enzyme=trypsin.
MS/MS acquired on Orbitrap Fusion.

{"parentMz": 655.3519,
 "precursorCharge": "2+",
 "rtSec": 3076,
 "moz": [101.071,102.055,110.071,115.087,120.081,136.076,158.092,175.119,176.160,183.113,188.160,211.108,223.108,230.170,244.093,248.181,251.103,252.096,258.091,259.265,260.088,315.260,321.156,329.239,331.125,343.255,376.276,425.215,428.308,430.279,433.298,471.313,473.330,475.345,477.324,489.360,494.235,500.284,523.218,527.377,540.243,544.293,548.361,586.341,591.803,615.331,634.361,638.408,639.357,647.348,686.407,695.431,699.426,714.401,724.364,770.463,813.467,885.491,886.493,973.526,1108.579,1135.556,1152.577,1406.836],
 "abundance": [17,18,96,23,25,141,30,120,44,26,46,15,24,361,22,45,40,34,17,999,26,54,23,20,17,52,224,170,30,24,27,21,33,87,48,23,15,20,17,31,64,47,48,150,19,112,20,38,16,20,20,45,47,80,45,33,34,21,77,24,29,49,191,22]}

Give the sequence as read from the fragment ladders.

The 2+ precursor at m/z 655.3519 corresponds to a neutral mass of 1308.689 Da.

Stepping through the y ions from the C-terminus, beginning from water plus a proton (19.018):
y1 175.119: +156.101 = R
y3 425.215: +250.096 = maybe S + Y; order not shown
y4 540.243: +115.028 = possibly D
y6 724.364: +184.121 = maybe A + L/I; order not shown
Spacing between the final y ion and MH+: 585.33 = a gap, not read here

From the N-terminus, the b series, with one proton (1.007) as its origin:
b1 343.255: +342.248 = L/I with the terminal +229.16
b2 471.313: +128.058 = Q
b3 586.341: +115.028 = D
b4 699.426: +113.085 = L/I
b5 770.463: +71.037 = A
b6 885.491: +115.028 = possibly D
Delta (MH+ - H2O - last b): 406.19 = a gap, not read here

So far the sequence reads [+229.1629]-LQDLA[115.028][250.096]R, with masses in place of the unread parts. I and L are not distinguished.

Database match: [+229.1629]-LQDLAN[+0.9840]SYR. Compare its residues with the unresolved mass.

N[+0.9840] accounts for the 115.028 gap (calc. 115.027).
SY accounts for the 250.096 gap (calc. 250.095).
The peptide's calculated mass is 1308.688 Da.

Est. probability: 99%
Fragment matches:
175.119 y1 +R
425.215 y3 +SY
540.243 y4 +N[+0.9840]
724.364 y6 +LA
343.255 b1 +[+229.1629]-L
471.313 b2 +Q
586.341 b3 +D
699.426 b4 +L
770.463 b5 +A
885.491 b6 +N[+0.9840]
158.092 y1-NH3
321.156 y2-NH3
523.218 y4-NH3
315.260 a1
101.071 immonium Q
136.076 immonium Y
230.170 intact tag